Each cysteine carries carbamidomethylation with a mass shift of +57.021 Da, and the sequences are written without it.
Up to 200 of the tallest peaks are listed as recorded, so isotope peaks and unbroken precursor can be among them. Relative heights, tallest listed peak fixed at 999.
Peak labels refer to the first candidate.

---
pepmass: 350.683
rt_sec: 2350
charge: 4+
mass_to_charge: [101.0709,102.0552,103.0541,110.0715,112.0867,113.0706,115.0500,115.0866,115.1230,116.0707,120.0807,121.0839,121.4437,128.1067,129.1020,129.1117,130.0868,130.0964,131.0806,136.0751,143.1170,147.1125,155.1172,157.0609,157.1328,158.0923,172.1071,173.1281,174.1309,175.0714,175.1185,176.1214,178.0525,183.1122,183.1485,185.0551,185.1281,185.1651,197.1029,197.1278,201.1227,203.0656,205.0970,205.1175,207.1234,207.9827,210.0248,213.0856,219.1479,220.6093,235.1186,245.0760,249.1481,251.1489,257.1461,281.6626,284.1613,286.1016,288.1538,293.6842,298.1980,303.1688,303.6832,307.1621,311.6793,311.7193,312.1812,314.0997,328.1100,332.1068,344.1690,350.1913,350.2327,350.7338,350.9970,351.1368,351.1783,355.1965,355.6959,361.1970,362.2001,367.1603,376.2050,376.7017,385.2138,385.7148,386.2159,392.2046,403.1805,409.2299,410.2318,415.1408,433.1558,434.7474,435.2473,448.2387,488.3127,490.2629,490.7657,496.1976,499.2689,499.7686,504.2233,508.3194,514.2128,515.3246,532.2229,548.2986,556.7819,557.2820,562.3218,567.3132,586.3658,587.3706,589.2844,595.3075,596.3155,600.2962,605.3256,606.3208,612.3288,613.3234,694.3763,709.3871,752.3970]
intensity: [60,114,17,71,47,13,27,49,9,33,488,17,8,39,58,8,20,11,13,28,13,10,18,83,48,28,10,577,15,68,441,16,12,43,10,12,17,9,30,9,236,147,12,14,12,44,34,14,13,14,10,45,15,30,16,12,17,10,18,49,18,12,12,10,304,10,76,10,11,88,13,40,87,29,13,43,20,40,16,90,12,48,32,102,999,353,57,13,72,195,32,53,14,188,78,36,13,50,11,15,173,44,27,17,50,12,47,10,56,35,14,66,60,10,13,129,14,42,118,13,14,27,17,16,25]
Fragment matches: 102.0552: imm(E); 110.0715: imm(H); 112.0867: imm(R-NH3); 120.0807: imm(F); 121.0839: imm(F) iso1; 129.1117: imm(R); 158.0923: y1-NH3; 173.1281: a2; 174.1309: a2 iso1; 175.0714: SD-CO internal; 175.1185: y1; 176.1214: y1 iso1; 183.1122: b2-H2O; 185.0551: SD-H2O internal; 201.1227: b2; 203.0656: SD internal; 205.0970: FG internal; 205.1175: y3++; 207.1234: PH-CO internal; 235.1186: PH internal; 245.0760: DE internal; 257.1461: y6+++; 288.1538: b3; 303.1688: y5-NH3++; 311.6793: y5++; 312.1812: y5++ iso1; 314.0997: SDE-H2O internal; 332.1068: SDE internal; 361.1970: FGR internal; 362.2001: FGR internal iso1; 376.7017: y6-NH3++; 385.2138: y6++; 385.7148: y6++ iso1; 386.2159: y6++ iso2; 392.2046: y3-NH3; 403.1805: b4; 409.2299: y3; 410.2318: y3 iso1; 434.7474: y7++; 435.2473: y7++ iso1; 448.2387: GRPH internal; 490.2629: y8-H2O++; 490.7657: y8-H2O++ iso1; 499.2689: y8++; 499.7686: y8++ iso1; 514.2128: b5-H2O; 532.2229: b5; 548.2986: y4-NH3; 556.7819: y9++; 557.2820: y9++ iso1; 600.2962: y10++; 605.3256: y5-NH3; 752.3970: y6-NH3
Interpretation: TVSDEVFGRPHR
How sure: 99%
Elemental formula: C60H94N20O19; Calculated monoisotopic mass: 1398.7004 Da; Bond coverage: 8 of 11; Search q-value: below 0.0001; Protein match: M20/M25/M40 family peptidase (RAM_47260, A0A9R0P7Z8); Protein positions: 397-408; Observed mass: 1398.703 Da

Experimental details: Organism(s): Amycolatopsis mediterranei S699. Experimental condition: material: cells. Digestion protease: trypsin. Mass spectrometer: Q Exactive.